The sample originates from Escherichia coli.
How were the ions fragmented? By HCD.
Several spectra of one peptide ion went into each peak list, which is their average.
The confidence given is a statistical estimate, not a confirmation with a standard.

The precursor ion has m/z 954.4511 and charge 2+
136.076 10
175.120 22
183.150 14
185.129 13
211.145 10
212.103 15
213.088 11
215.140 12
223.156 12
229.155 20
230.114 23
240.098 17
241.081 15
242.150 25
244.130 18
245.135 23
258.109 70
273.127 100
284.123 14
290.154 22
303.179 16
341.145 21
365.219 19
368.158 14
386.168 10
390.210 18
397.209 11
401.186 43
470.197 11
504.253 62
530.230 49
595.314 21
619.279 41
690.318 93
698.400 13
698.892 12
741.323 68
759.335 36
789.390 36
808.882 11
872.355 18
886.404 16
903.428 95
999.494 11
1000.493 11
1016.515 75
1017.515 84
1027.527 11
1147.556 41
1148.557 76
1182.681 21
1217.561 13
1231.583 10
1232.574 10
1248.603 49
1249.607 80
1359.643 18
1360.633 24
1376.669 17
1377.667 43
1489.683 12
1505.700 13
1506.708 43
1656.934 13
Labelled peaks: 175.120 [y1+] | 303.179 [y3+] | 390.210 [y4+] | 504.253 [y5+] | 619.279 [y6+] | 690.318 [y7+] | 789.390 [y8+] | 903.428 [y9+] | 1016.515 [y10+] | 1147.556 [y11+] | 1248.603 [y12+] | 1376.669 [y13+] | 1505.700 [y14+] | 886.404 [y9-NH3+] | 999.494 [y10-NH3+] | 1231.583 [y12-NH3+] | 1359.643 [y13-NH3+] | 1000.493 [y10-NH3+ isotope] | 1017.515 [y10+ isotope] | 1232.574 [y12-NH3+ isotope] | 1360.633 [y13-NH3+ isotope]
Possible sequences:
- M[Oxidation]IQ[Methyl]EQTMLNVADNSGAR | secure
Monoisotopic mass: 1906.8877 Da
Protein match: Large ribosomal subunit protein uL14 (rplN, P0ADY3)
Species: Escherichia coli
Residues the ladder does not order: M1-Q3, G15-A16